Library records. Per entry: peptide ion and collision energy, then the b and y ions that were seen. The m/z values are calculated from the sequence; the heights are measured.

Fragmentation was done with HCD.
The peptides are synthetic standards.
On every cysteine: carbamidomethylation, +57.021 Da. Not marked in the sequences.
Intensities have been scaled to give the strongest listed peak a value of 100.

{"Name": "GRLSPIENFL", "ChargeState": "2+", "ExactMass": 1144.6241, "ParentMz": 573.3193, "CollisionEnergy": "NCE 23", "ions": [[132.102, 9, "y1"], [214.130, 1, "b2"], [279.170, 27, "y2"], [312.695, 2, "b6²⁺"], [327.214, 1, "b3"], [377.216, 9, "b7²⁺"], [393.213, 7, "y3"], [414.246, 16, "b4"], [434.238, 40, "b8²⁺"], [507.772, 76, "b9²⁺"], [522.256, 4, "y4"], [544.809, 6, "y9²⁺"], [624.383, 41, "b6"], [732.393, 7, "y6"], [753.425, 42, "b7"], [867.468, 100, "b8"], [1014.537, 23, "b9"]]}

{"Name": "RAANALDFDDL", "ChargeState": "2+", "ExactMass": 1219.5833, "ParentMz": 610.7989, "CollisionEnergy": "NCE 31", "ions": [[132.102, 20, "y1"], [242.635, 2, "b5²⁺"], [247.129, 33, "y2"], [299.183, 6, "b3"], [356.690, 3, "b7²⁺"], [362.156, 5, "y3"], [413.226, 9, "b4"], [484.263, 37, "b5"], [509.224, 3, "y4"], [597.347, 57, "b6"], [712.374, 100, "b7"], [859.442, 21, "b8"], [974.469, 42, "b9"], [1089.496, 41, "b10"]]}

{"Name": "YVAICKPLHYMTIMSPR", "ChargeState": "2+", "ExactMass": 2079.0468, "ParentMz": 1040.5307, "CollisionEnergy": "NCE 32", "ions": [[263.139, 19, "b2"], [272.172, 5, "y2"], [334.176, 33, "b3"], [359.204, 3, "y3"], [447.260, 5, "b4"], [490.244, 4, "y4"], [568.273, 2, "y9²⁺"], [673.341, 6, "y11²⁺"], [704.376, 3, "y6"], [737.389, 11, "y12²⁺"], [817.404, 11, "y13²⁺"], [835.416, 8, "y7"], [873.946, 6, "y14²⁺"], [909.465, 17, "y15²⁺"], [958.999, 4, "y16²⁺"], [998.480, 12, "y8"], [1082.582, 3, "b9"], [1135.539, 13, "y9"], [1248.623, 6, "y10"], [1345.676, 100, "y11"], [1473.771, 16, "y12"], [1633.801, 20, "y13"]]}